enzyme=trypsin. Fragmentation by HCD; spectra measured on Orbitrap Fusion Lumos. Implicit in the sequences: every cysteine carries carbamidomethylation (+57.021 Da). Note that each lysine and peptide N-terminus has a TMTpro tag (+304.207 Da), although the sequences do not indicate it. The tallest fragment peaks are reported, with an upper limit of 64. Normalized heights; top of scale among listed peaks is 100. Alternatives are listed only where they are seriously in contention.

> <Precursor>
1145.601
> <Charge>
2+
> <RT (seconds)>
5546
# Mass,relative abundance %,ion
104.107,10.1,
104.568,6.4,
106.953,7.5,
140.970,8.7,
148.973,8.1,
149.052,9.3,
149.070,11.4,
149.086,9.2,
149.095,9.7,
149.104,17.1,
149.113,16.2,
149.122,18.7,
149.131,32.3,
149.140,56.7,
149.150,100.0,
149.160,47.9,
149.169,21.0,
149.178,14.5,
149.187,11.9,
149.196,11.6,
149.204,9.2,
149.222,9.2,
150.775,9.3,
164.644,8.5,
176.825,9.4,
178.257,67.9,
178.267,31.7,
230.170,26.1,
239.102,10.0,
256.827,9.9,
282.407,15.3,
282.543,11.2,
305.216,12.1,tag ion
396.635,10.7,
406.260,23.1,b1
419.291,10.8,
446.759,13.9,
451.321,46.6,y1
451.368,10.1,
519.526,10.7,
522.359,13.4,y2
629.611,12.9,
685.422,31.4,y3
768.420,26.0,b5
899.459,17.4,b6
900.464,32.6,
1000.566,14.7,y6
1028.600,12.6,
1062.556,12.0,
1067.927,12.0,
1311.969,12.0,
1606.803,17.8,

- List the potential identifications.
  TTGFGMIYDSLDYAK - 99%

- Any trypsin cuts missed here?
  No.